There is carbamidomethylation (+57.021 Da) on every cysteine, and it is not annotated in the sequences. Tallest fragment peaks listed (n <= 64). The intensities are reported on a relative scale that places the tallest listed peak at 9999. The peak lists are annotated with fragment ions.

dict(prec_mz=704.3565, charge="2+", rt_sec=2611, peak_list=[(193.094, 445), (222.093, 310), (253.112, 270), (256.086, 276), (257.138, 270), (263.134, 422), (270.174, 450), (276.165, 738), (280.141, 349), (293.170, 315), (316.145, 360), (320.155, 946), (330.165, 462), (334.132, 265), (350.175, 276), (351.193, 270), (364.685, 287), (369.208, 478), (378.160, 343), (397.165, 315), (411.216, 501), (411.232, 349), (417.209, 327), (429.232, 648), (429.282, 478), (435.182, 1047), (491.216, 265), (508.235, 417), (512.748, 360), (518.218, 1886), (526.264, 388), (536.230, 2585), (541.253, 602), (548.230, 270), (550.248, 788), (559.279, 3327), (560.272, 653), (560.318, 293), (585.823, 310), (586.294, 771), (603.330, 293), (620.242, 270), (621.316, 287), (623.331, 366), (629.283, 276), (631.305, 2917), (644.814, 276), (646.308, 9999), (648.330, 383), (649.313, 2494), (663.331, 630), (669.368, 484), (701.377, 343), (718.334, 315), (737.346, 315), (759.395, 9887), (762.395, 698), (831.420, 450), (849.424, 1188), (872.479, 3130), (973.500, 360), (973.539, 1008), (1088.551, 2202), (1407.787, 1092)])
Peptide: unassigned
Precursor neutral mass: 1406.698 Da

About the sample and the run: Enzyme: trypsin.